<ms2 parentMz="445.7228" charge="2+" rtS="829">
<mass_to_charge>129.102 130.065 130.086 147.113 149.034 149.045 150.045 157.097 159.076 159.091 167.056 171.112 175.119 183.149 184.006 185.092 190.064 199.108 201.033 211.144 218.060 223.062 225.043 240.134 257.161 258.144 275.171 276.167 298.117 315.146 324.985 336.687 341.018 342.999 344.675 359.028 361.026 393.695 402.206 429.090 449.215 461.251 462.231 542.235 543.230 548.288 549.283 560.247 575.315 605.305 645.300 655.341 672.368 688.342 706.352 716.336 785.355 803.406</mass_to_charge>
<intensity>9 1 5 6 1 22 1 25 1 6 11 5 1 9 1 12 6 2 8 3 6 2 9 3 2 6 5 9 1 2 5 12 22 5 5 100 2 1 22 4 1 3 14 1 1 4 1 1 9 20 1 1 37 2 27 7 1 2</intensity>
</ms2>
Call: SPTGSWQK, probability 0.99
Monoisotopic mass: 889.4294 Da
Precursor error: +1.9 ppm
Backbone bonds with an ion: 7 of 7
Neutral mass: 889.431 Da
Identified fragments:
- y1-H2O, 129.10
- y1-NH3, 130.09
- y1, 147.11
- a2, 157.10
- imm(W), 159.09
- b2, 185.09
- y2-H2O, 257.16
- a3, 258.14
- y2, 275.17
- y6-H2O²⁺, 344.68
- y7-NH3²⁺, 393.70
- y7²⁺, 402.21
- y3, 461.25
- y4, 548.29
- y5, 605.31
- y6-H2O, 688.34
- y6, 706.35
- y7, 803.41

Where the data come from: Biological source: Canis lupus familiaris. Sample details: strain: MDCK; material: small extracellular vesicles (100,000 g pellet) from conditioned medium; medium: culture medium without fetal bovine serum. Protease for the digest: trypsin. Tandem mass spectra were obtained on Q Exactive.